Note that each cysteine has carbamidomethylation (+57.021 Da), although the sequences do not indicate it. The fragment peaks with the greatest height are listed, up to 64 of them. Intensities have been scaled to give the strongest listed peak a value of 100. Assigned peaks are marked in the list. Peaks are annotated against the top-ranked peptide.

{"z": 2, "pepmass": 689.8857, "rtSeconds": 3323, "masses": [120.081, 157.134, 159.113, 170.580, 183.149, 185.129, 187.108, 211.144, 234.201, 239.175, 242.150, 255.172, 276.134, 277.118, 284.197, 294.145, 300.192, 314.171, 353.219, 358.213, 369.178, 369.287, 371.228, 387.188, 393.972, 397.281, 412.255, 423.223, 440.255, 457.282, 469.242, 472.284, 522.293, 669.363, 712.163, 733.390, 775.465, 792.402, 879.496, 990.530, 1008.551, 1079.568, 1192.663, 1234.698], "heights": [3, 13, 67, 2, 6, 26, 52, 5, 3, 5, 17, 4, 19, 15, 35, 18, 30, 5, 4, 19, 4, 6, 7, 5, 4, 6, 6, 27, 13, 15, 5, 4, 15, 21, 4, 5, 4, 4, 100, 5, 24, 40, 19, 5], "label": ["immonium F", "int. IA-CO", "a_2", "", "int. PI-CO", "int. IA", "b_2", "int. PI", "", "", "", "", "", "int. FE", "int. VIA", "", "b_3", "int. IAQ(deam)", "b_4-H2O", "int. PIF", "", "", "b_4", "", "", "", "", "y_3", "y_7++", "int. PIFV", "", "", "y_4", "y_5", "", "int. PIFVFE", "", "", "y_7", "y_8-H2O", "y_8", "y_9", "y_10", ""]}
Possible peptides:
  SVIAQ(deam)PIFVFEK	confident, 99%
Modifications: deamidation on Q5
Calculated monoisotopic mass: 1377.7544 Da
Error: +1.8 ppm
Share of listed intensity explained: 82%
Bond coverage: 7 of 11
Neutral mass: 1377.757 Da
Order not shown by the fragments: S1-V2, P6-I7, F10-K12

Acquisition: The origin of the sample is Homo sapiens. Proteins were digested with trypsin. These are HCD spectra.